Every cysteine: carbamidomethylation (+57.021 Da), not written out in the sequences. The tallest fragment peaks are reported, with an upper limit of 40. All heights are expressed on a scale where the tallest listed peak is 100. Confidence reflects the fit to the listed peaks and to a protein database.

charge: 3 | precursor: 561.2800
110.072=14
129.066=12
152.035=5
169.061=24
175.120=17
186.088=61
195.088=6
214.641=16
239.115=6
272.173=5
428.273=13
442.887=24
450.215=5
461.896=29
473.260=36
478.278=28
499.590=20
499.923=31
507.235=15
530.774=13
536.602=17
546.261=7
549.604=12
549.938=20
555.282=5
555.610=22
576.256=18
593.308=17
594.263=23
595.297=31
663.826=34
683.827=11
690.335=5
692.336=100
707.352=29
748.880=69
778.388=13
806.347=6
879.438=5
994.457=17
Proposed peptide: GQLGHEDTTSLDRPR, 0.90
Mods: none; Chemical formula: C68H112N24O26; Theoretical neutral mass: 1680.8180 Da; Source protein: RCC1 domain-containing protein 1 (RCCD1, A6NED2); Location: 330-344; Residues whose order the peaks leave open: G1-Q2, T8-D12
Fragment assignments: 110.07 = imm H; 169.06 = b2-NH3; 175.12 = y1; 186.09 = b2; 195.09 = int. GH; 214.64 = y3++; 272.17 = y2; 428.27 = y3; 461.90 = y12+++; 473.26 = y8++; 499.59 = y13+++; 499.92 = y13+++ 13C; 530.77 = y9++; 555.28 = precursor-H2O+++; 555.61 = precursor-NH3+++; 595.30 = y10++; 663.83 = y11++; 683.83 = y12-NH3++; 692.34 = y12++; 748.88 = y13++

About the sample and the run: The sample under study is from Homo sapiens. Fragmented using HCD.